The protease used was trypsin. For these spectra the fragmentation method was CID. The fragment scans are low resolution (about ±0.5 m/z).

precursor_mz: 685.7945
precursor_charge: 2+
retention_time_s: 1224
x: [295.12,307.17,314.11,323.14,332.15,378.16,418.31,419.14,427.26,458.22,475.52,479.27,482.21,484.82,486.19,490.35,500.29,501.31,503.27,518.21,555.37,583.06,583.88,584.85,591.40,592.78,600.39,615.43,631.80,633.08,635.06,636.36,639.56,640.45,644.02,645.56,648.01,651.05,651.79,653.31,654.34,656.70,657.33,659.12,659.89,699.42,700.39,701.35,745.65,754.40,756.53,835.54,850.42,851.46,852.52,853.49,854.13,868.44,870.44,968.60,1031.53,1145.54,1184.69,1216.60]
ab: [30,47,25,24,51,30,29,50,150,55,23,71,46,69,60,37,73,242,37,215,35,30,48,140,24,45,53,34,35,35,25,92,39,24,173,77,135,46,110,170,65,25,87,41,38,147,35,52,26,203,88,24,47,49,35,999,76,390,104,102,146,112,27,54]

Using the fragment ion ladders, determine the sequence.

Precursor record: m/z 685.7945 | charge 2+ | neutral mass 1369.574 Da.

y ladder, starting at 19.018 for water plus a proton, read from the C-terminus:
y2 307.17: +288.15 = a gap (could be C(+57.02) + K/Q, in either order)
y3 378.16: +70.99 = A
y4 479.27: +101.11 = T
y 653.31: +174.04 = a gap consistent with S + S
y 754.40: +101.09 = T
y 868.44: +114.04 = N
y 1031.53: +163.09 = Y
y 1145.54: +114.01 = N
y 1216.60: +71.06 = A
End of the y ladder to MH+: 153.98 = a gap (could be G + P, in either order)

Partial sequence: {153.98}ANYNT{174.04}TA{288.15}.

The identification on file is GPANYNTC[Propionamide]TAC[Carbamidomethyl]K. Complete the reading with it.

GP accounts for the 153.98 gap (calc. 154.074).
C[Propionamide] accounts for the 174.04 gap (calc. 174.046).
C[Carbamidomethyl]K accounts for the 288.15 gap (calc. 288.126).
Its calculated mass is 1369.575 Da, and the precursor gives 1369.574.

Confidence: fairly high
Explained peaks: {"307.17": "y2", "323.14": "b4-NH3", "378.16": "y3", "479.27": "y4", "486.19": "b5-NH3", "503.27": "b5", "636.36": "y5-NH3", "653.31": "y5", "654.34": "y5+i", "657.33": "y11(2+)", "701.35": "b7-NH3", "754.40": "y6", "850.42": "y7-H2O", "851.46": "y7-NH3", "868.44": "y7", "1031.53": "y8", "1145.54": "y9", "1216.60": "y10"}